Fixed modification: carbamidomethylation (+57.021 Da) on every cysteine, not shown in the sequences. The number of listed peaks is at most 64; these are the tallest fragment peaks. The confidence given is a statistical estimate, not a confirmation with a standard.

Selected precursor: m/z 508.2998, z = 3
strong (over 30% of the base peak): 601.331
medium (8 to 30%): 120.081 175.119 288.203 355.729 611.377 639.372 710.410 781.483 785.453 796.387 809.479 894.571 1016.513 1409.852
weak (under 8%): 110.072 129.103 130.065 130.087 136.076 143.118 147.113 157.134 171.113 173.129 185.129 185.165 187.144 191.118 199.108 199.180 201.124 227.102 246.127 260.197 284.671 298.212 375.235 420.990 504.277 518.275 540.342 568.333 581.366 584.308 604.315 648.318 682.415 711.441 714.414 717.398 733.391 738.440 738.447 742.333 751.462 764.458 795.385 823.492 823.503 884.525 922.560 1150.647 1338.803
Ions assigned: 175.119 y(1), 375.235 y(3), 504.277 y(4), 601.331 y(5), 714.414 y(6), 785.453 y(7), 884.525 y(8), 568.333 b(4), 284.671 b(4)(2+), 639.372 b(5), 738.440 b(6), 809.479 b(7), 922.560 b(8), 584.308 y(5)-17, 540.342 a(4), 611.377 a(5), 781.483 a(7), 894.571 a(8), 143.118 int AV-28, 157.134 int AI-28, 171.113 int AV, 173.129 int LS-28, 185.129 int AI, 199.108 int PE-28, 201.124 int LS, 227.102 int PE
Best match: RKPWAVAIPELSR - 98%
Share of listed intensity explained: 57% | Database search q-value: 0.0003 | Taxon: Enterobacter cloacae | Order not shown by the fragments: R1-W4, L11-S12

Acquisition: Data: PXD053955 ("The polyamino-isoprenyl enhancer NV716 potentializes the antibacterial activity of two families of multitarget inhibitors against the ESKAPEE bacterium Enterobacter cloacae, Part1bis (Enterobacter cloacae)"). The material is from Enterobacter cloacae. Conditions of this sample: strain: ATCC 23355; material: cell lysate; extract: streptavidin enrichment of click-labelled proteins. Proteolysis: trypsin. Mass spectrometer: Q Exactive Plus. Processing: isotope clusters collapsed and converted to charge 1; other peaks left as measured.